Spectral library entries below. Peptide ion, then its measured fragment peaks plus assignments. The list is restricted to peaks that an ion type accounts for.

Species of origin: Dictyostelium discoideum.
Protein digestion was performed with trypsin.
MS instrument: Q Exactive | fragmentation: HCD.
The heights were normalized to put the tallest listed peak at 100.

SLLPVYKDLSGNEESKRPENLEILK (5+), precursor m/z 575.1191
201.12:100 (b2)
788.08:47 (y20+++)
1036.04:42 (y18++)
734.06:40 (y19+++ M+1)
922.48:37 (y16++ M+1)
728.41:36 (y12++)
853.79:32 (y22+++ M+1)
663.90:29 (y11++)
921.98:29 (y16++)
260.20:27 (y2)
878.47:26 (y15++)
792.94:21 (y13++)
979.02:18 (y17++ M+1)
821.10:18 (y21+++)
733.73:16 (y19+++)
955.53:16 (y8)
849.95:15 (y14++)
853.46:14 (y22+++)
978.52:14 (y17++)
603.31:13 (internal PVYKD)
Conf.: 99%